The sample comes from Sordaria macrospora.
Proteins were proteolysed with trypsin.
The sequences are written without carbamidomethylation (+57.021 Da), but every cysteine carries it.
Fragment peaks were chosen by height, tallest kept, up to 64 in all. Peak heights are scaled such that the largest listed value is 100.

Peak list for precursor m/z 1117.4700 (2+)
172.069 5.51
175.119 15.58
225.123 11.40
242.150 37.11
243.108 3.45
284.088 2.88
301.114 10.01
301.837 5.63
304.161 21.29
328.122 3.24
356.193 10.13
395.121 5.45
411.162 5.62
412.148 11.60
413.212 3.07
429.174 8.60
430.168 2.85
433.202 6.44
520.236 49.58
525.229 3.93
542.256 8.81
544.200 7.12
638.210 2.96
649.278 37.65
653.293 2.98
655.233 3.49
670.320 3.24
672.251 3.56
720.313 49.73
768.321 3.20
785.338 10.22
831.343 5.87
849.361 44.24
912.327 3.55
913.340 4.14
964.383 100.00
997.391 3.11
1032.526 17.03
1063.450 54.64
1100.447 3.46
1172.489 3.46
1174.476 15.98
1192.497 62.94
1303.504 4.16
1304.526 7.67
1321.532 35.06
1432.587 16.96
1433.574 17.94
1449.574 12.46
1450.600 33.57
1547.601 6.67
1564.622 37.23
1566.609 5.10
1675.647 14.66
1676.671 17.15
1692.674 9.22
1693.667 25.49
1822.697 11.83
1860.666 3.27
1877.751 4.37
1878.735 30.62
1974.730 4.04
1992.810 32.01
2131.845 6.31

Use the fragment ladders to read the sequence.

For precursor m/z 1117.4700 and charge 2+: neutral mass 2232.925 Da.

y-ion ladder, read starting at the C-terminus, from H2O plus a proton (19.018):
y1 175.119: +156.101 = R
y2 304.161: +129.042 = E
y3 433.202: +129.041 = E
y4 520.236: +87.034 = S
y5 649.278: +129.042 = E
y6 720.313: +71.035 = A
y7 849.361: +129.048 = E
y8 964.383: +115.022 = D
y9 1063.450: +99.067 = V
y10 1192.497: +129.047 = E
y11 1321.532: +129.035 = E
y12 1449.574: +128.042 = Q
y14 1692.674: +243.100 = a gap that fits D + Q, or E + N, or G + W (order open)
y? 1878.735: +186.061 = a gap that fits W, or A + D, or E + G (order open)
From the last y ion to the whole peptide (MH+): 355.20 = an unread stretch

The b series goes from the N-terminus, and its starting value is a proton (1.007):
b2 242.150: +241.143 = a gap that fits L/I + Q (order open)
b3 356.193: +114.043 = N
b4 413.212: +57.019 = G
b5 542.256: +129.044 = E
b6 670.320: +128.064 = Q
b7 785.338: +115.018 = D

Result: [gap 241.143]NGEQDQEEVDEAESEER, incomplete where a mass is shown.

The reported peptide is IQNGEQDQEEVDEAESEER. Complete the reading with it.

- IQ: calculated 241.143, observed 241.143
Peptide mass: 2232.925 Da (calculated).

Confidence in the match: 0.99
Assignments:
y1	175.119
b2-NH3	225.123
b2	242.150
QN internal	243.108
NGE internal	301.114
y2	304.161
b3	356.193
b4	413.212
QNGE internal	429.174
y3	433.202
y4	520.236
b5-NH3	525.229
b5	542.256
y5	649.278
b6-NH3	653.293
b6	670.320
y6	720.313
b7-NH3	768.321
b7	785.338
y7-H2O	831.343
y7	849.361
y8	964.383
y9	1063.450
y10-H2O	1174.476
y10	1192.497
y11-NH3	1304.526
y11	1321.532
y12-NH3	1432.587
y12	1449.574
y13-NH3	1547.601
y13	1564.622
y14-NH3	1675.647
y14	1692.674
y16	1878.735
y17	1992.810